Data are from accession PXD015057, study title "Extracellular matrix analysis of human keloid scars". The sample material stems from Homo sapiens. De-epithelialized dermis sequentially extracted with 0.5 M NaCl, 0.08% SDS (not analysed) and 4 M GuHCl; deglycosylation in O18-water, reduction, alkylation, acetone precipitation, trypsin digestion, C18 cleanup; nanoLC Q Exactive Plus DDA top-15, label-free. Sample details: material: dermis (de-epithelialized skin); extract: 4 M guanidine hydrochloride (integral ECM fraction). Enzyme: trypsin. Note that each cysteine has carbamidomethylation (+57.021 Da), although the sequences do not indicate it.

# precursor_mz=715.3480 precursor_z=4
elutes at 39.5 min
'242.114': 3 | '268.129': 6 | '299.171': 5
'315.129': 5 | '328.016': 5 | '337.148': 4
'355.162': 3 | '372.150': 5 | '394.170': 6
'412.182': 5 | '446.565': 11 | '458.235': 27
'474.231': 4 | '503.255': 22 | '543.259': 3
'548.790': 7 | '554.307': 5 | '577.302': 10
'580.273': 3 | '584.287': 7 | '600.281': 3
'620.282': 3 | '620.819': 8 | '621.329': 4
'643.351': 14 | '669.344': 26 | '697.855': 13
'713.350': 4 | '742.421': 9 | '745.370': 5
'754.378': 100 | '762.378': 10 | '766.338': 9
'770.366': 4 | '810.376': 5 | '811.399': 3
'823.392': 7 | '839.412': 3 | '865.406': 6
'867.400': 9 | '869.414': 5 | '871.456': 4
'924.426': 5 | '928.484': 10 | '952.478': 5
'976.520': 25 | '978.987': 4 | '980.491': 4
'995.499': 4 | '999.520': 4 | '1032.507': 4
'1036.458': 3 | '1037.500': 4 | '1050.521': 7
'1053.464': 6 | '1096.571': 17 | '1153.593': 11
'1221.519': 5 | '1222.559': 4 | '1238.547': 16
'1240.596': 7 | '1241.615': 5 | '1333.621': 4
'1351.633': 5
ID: GEQGPP[Oxidation]GPP[Oxidation]GFQGLP[Oxidation]GPSGPAGEVGKPGER - about even, 60% or another sequence or form - about even, 40%
Measured neutral mass: 2857.363 Da
Peak labels: 242.114: internal GPS | 268.129: internal GPP[Oxidation] | 299.171: internal QGL | 315.129: b3 | 355.162: internal P[Oxidation]GPS | 372.150: b4 | 412.182: internal EQGP | 446.565: y14^3 | 458.235: y4 | 503.255: y16^3 | 543.259: internal PP[Oxidation]GFQ | 548.790: y11^2 | 577.302: y12^2 | 600.281: internal PP[Oxidation]GFQG | 620.819: y13^2 | 643.351: y6 | 669.344: y14^2 | 697.855: y15^2 | 742.421: y7 | 745.370: y16-H2O^2 | 754.378: y16^2 | 871.456: y8 | 928.484: y9 | 999.520: y10 | 1053.464: b11 | 1096.571: y11 | 1153.593: y12 | 1221.519: b13-NH3 | 1238.547: b13 | 1240.596: b27-H2O^2 | 1333.621: b14-H2O | 1351.633: b14